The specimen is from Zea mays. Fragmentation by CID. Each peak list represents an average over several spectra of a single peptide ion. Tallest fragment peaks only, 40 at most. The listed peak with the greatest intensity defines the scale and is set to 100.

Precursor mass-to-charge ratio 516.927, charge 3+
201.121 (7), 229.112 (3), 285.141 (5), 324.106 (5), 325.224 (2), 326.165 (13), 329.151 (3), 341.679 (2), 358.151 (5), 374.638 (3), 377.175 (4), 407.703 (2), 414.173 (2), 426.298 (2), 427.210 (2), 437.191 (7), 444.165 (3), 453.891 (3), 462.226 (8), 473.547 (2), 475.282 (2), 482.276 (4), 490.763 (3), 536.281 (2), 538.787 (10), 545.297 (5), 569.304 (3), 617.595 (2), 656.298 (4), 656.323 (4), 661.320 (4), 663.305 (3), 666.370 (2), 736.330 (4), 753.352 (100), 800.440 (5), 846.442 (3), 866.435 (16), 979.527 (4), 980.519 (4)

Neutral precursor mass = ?
Result 1547.759 Da; calc: (m/z − 1.00728) × 3.

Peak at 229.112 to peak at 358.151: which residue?
They sit 129.039 apart, and that matches glutamate (E) (residue mass 129.043).

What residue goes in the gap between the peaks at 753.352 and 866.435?
A difference of 113.083 is observed; it matches leucine or isoleucine (L/I), residue mass 113.084.

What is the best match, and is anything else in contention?
DLEDPLLPGHGETR
Probability correct: 0.99

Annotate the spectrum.
a(2) at 201.121, b(2) at 229.112, DPL internal at 326.165, b(3) at 358.151, y(7)^2 at 377.175, y(4) at 462.226, y(10)^2 at 538.787, y(6) at 656.323, y(7)-NH3 at 736.330, y(7) at 753.352, y(8) at 866.435, y(9) at 979.527, y(9) M+1 at 980.519

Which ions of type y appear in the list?
y4, y6, y7, y8, y9 and y10.

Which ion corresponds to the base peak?
m/z 753.352 is labelled y(7), which refers to the last 7 residues (PGHGETR), charge 1+.

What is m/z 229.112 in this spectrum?
What appears at m/z 229.112 is b(2), namely the first 2 residues (DL), charge 1+.